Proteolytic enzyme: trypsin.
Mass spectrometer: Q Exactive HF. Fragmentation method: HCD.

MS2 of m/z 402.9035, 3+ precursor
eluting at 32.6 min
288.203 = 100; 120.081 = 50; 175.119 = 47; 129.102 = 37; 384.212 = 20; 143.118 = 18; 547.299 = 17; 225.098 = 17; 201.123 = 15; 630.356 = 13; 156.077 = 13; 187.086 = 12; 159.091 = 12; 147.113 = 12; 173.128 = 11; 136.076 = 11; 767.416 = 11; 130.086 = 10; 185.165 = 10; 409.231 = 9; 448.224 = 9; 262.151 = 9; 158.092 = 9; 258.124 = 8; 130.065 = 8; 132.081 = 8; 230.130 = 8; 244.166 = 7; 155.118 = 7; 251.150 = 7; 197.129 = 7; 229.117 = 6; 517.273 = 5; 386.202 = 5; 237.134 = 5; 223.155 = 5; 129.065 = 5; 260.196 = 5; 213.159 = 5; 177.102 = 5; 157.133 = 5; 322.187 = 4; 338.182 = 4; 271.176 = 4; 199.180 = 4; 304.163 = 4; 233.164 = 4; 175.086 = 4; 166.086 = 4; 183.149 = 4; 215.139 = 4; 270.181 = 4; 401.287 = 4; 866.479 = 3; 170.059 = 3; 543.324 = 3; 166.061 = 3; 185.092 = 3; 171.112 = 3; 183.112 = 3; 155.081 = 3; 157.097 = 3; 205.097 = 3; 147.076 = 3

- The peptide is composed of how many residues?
  11 amino acid residues.

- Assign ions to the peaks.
  y1 +R (175.119), y2 +L (288.203), y4 +DN (517.273), y5 +I (630.356), y6 +H (767.416), y6^2 (384.212), y7 +V (866.479), b2 +AG (129.065), y1-NH3 (158.092), y2-NH3 (271.176), internal GVL (270.181)

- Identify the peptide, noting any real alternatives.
  1. AGVLVHIDNLR [0.95]

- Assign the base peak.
  m/z 288.203 is identified as y2, representing the last 2 residues (LR), charge 1+.

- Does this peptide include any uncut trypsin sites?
  None were missed.